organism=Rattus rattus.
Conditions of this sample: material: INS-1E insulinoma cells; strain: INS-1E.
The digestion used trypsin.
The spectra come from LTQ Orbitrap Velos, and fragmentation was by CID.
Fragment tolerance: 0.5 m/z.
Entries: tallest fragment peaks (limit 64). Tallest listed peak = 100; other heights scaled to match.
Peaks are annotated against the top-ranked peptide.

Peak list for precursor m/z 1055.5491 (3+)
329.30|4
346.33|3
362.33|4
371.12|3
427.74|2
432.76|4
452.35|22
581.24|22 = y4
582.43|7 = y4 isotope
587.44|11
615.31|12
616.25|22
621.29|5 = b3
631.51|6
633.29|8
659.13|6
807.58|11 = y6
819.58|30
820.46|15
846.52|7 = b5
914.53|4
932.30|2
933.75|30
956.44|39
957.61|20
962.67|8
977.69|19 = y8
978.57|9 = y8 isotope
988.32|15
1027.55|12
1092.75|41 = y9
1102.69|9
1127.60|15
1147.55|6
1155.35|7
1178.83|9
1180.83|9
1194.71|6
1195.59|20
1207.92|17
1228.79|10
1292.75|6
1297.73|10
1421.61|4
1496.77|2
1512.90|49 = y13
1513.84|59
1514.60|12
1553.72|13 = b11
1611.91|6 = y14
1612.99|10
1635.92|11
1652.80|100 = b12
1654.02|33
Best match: [iTRAQ8plex]-SNDPQM[Oxidation]VAENFVPPLLDAVLIDYQR (0.90)
Modifications: an iTRAQ 8-plex tag on the N-terminus and oxidation on M6; Chemical formula: C134[13C]7H222N35[15N]O44S; Monoisotopic mass: 3163.6167 Da; Precursor error: +2.8 ppm; Intensity explained: 35%; Bonds covered: 8 of 24; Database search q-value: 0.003; Precursor neutral mass: 3163.625 Da